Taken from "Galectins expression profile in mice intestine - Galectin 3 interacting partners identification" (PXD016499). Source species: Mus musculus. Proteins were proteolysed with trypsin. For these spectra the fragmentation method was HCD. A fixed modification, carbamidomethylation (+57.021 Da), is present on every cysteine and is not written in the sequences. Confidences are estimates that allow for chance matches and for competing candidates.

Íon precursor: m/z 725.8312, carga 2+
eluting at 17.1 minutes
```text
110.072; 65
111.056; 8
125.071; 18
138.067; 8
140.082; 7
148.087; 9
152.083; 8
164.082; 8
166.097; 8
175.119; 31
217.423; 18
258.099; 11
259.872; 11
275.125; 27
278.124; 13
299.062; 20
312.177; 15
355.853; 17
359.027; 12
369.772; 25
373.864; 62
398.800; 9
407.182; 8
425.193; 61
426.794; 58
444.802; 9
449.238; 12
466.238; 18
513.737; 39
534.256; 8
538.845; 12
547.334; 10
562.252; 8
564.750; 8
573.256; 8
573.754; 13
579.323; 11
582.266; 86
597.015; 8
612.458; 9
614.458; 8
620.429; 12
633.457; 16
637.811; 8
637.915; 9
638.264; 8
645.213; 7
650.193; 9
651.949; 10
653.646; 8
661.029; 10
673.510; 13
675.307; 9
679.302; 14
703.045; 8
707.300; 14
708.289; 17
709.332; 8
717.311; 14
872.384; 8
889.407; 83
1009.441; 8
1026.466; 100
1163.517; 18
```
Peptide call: TWHHYNYHHR (confidence 0.99)
Modifications: none
Chemical formula: C67H83N23O15
Calculated monoisotopic mass: 1449.6439 Da
Mass error: +2.7 ppm
Intensity explained: 52%
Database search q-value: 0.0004
Protein match: Lactase/phlorizin hydrolase (Lct, F8VPT3)
Location: 583-592
Observed mass: 1449.648 Da
Peaks accounted for: [(1026.47, "y7"), (582.27, "y8 2+"), (889.41, "y6"), (110.07, "Imm-H"), (425.19, "b3"), (513.74, "y7 2+"), (175.12, "y1"), (275.13, "int HH"), (1163.52, "y8"), (312.18, "y2"), (707.30, "b5-H2O"), (717.31, "prec-NH3 2+"), (573.75, "y8-NH3 2+"), (449.24, "y3"), (675.31, "y9 2+"), (562.25, "b4"), (1009.44, "y7-NH3"), (534.26, "a4"), (872.38, "y6-NH3"), (407.18, "b3-H2O")]